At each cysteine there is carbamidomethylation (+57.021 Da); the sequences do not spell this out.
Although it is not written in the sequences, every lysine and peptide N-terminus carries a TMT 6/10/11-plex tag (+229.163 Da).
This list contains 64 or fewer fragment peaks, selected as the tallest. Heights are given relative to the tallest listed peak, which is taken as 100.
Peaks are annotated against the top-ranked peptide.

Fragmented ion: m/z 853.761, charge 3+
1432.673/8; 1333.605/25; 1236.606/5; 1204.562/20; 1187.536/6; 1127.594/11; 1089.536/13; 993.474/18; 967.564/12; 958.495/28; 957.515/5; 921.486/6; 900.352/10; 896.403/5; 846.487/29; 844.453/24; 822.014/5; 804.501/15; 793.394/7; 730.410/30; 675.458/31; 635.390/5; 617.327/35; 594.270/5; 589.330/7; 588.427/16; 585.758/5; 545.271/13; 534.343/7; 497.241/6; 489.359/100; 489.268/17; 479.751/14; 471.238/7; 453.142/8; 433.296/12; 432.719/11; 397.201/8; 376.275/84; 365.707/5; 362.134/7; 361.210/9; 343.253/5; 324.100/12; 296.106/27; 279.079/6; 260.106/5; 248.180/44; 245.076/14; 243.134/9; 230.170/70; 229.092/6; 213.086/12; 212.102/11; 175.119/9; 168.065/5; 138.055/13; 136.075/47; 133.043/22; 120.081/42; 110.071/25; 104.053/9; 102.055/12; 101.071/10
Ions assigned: 376.275 [y_1], 489.359 [y_2], 588.427 [y_3], 675.458 [y_4], 804.501 [y_5], 967.564 [y_6], 1127.594 [y_7], 361.210 [b_1], 489.268 [b_2], 617.327 [b_3], 730.410 [b_4], 844.453 [b_5], 958.495 [b_6], 1089.536 [b_7], 1204.562 [b_8], 1333.605 [b_9], 1432.673 [b_10], 1187.536 [b_8-NH3], 589.330 [a_3], 229.092 [int NN], 245.076 [int DE], 260.106 [int VC], 296.106 [int CY-CO], 324.100 [int CY], 453.142 [int CYE], 101.071 [imm. Q], 102.055 [imm. E], 104.053 [imm. M], 133.043 [imm. C(cam)], 136.075 [imm. Y], 230.170 [cleaved tag]
Rank 1: MQQLNNMDEVCYESVLK (confident)
Intensity explained: 66%; Protein: Activating signal cointegrator 1 complex subunit 3 (Ascc3, E9PZJ8); Taxon: Mus musculus; Precursor neutral mass: 2558.261 Da

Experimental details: Organism(s): Mus musculus. Conditions of this sample: material: primary lung fibroblasts; tmt channels: control, hypoosmotic, hyperosmotic, low temperature, high temperature (duplicates) mixed in one run. Proteolysis: trypsin. Fragmentation by HCD; spectra measured on Q Exactive.